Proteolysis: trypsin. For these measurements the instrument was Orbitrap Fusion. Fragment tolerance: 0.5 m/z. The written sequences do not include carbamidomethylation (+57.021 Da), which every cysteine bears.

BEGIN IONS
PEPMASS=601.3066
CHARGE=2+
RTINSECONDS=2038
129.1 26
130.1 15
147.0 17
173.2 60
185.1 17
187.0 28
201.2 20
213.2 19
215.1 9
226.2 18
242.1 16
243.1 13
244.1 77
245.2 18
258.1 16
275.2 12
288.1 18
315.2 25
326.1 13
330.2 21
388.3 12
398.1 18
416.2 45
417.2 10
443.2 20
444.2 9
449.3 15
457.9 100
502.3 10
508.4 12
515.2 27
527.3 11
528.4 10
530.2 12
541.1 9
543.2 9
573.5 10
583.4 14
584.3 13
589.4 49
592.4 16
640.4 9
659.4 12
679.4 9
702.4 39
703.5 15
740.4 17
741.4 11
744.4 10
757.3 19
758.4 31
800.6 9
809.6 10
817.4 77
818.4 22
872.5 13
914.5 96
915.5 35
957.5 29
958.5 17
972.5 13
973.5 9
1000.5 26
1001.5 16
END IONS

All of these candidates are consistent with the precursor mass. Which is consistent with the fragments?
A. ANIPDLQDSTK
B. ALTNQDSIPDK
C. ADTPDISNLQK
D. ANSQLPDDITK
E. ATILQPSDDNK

Answer: C (ADTPDISNLQK). How many b and y ions match? 2 for A, 3 for B, 12 for C, 2 for D and 4 for E.

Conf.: confident
Identified fragments: 129.1 -> y1-H2O+ | 147.0 -> y1+ | 187.0 -> b2+ | 258.1 -> y2-NH3+ | 275.2 -> y2+ | 288.1 -> b3+ | 388.3 -> y3+ | 457.9 -> y8++ | 502.3 -> y4+ | 508.4 -> y9++ | 589.4 -> y5+ | 592.4 -> parent-H2O++ | 702.4 -> y6+ | 703.5 -> y6+ 13C | 817.4 -> y7+ | 818.4 -> y7+ 13C | 914.5 -> y8+ | 915.5 -> y8+ 13C